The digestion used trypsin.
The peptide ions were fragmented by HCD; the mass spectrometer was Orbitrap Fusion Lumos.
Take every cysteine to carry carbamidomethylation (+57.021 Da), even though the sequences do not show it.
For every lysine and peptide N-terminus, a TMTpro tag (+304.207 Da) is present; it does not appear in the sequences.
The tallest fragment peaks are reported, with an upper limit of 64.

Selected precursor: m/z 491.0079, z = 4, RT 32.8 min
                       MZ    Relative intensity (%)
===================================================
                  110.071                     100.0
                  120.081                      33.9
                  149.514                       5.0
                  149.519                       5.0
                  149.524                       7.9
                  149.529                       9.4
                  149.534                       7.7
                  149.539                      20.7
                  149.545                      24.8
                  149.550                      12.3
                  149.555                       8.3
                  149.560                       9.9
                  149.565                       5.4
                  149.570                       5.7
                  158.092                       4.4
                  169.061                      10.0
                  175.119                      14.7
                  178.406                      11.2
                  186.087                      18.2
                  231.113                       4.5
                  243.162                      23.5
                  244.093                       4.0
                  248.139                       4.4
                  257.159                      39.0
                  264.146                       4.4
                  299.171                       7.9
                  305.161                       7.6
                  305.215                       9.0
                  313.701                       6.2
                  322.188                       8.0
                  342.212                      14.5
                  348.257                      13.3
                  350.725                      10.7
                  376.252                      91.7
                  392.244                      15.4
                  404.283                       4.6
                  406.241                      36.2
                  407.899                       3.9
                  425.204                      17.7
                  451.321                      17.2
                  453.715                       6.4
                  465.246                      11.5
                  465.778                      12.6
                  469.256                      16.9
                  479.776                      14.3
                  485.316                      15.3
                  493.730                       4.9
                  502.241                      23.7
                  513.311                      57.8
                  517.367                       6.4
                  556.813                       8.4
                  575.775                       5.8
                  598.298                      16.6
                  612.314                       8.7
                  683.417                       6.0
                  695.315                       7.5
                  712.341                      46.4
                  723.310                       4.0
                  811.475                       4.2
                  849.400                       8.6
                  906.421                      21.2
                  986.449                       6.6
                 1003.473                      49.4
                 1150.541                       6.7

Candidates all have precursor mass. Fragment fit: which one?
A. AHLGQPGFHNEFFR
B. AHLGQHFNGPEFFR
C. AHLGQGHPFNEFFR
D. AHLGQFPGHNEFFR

AHLGQFPGHNEFFR, labeled D. Series b and y, matched ions: 18 for A, 14 for B, 15 for C and 23 for D.

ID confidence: 99%
Labelled peaks: 175.119 y1; 322.188 y2; 469.256 y3; 598.298 y4; 712.341 y5; 849.400 y6; 425.204 y6^2+; 906.421 y7; 453.715 y7^2+; 1003.473 y8; 502.241 y8^2+; 1150.541 y9; 575.775 y9^2+; 376.252 b1; 513.311 b2; 257.159 b2^2+; 313.701 b3^2+; 683.417 b4; 342.212 b4^2+; 811.475 b5; 406.241 b5^2+; 479.776 b6^2+; 556.813 b8^2+; 158.092 y1-NH3; 305.161 y2-NH3; 695.315 y5-NH3; 986.449 y8-NH3; 493.730 y8-NH3^2+; 348.257 a1; 485.316 a2; 186.087 internal GQ; 244.093 internal NE; 299.171 internal LGQ; 110.071 H immonium; 120.081 F immonium; 305.215 cleaved tag